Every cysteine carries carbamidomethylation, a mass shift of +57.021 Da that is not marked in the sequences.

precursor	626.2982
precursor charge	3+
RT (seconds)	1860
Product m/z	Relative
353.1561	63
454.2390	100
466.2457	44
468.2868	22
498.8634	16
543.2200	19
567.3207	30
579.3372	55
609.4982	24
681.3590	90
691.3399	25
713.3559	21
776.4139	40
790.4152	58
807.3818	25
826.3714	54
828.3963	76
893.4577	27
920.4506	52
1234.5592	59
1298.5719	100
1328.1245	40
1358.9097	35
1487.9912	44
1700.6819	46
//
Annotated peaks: y5 at 567.32 | y6 at 681.36 | y7 at 828.40 | y11 at 1298.57 | b8 at 920.45 | y11-CH4SO at 1234.56 | internal SHQ at 353.16 | internal LSHQ at 466.25
Rank 1: LLSHQPDEEM[+15.9949]NLYSGK (90%)
Modified residues: oxidation on M10; Chemical formula: C80H125N21O29S; Theoretical neutral mass: 1875.8673 Da; Error: +2.9 ppm; Intensity explained: 44%; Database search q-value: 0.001

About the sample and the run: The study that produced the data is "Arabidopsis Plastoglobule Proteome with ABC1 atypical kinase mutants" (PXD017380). The material is from Arabidopsis thaliana. Conditions of this sample: strain: Col-0; time: 2.5 weeks growth; medium: soil, 16 hour photoperiod. The proteins underwent trypsin digestion. Note that the instrument was Q Exactive.